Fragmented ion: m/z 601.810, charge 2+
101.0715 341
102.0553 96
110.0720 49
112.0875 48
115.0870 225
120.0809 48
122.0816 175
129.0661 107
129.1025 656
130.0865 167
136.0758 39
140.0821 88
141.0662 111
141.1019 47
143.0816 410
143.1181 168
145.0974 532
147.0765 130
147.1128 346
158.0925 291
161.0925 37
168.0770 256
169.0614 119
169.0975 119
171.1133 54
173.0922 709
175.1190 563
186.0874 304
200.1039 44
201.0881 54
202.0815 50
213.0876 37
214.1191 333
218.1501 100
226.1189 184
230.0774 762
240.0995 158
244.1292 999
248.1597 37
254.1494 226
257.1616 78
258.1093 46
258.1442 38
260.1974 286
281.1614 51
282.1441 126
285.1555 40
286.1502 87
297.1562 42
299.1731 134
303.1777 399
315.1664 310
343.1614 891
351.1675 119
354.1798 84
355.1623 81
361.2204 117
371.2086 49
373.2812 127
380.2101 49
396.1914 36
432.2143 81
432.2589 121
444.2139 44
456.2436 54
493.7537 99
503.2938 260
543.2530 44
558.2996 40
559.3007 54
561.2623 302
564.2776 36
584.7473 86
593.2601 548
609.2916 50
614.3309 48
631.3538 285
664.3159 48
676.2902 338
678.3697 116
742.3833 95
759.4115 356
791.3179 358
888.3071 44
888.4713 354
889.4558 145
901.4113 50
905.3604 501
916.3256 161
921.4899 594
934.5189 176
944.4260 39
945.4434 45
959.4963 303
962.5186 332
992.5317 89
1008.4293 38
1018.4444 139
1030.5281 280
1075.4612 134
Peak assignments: 101.0715: imm. Q, 102.0553: imm. E, 112.0875: imm. R-NH3, 145.0974: a2, 158.0925: y1-NH3, 173.0922: b2, 175.1190: y1, 214.1191: int AAA, 226.1189: b3-H2O, 244.1292: b3, 257.1616: y2-NH3, 258.1442: int ASV, 297.1562: b4-H2O, 315.1664: b4, 343.1614: int AAAE, 361.2204: y3, 380.2101: y7++, 432.2589: y4, 444.2139: b5, 503.2938: y5, 614.3309: y6-NH3, 631.3538: y6, 742.3833: y7-NH3, 759.4115: y7, 959.4963: y9, 1030.5281: y10
Best hit: TAAAEQQAASVR
Estimated confidence: very strong, 99%
PTMs: none
Molecular formula: C48H83N17O19
Calculated monoisotopic mass: 1201.6051 Da
Protein match: Armadillo-like repeats domain-containing protein (D9Q98_002794, A0A9D4TTY0)
Taxon: Chlorella vulgaris
Measured neutral mass: 1201.605 Da
Order not fixed by the main ion series: T1-A2, S10-V11
Further peaks fit a co-eluting peptide: QGINDDEEQR, 2+, precursor 602.27. Ions: 186.0874: b2, 299.1731: b3, 303.1777: y2, 561.2623: y4, 676.2902: y5, 791.3179: y6, 905.3604: y7, 1018.4444: y8, 1075.4612: y9

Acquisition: This one is from Chlorella vulgaris. Recorded for this sample: material: whole cells; treatment: spark discharge; extract: pellet; time: directly processed. The digest was prepared with trypsin. The instrument was Q Exactive, and the fragmentation method was HCD.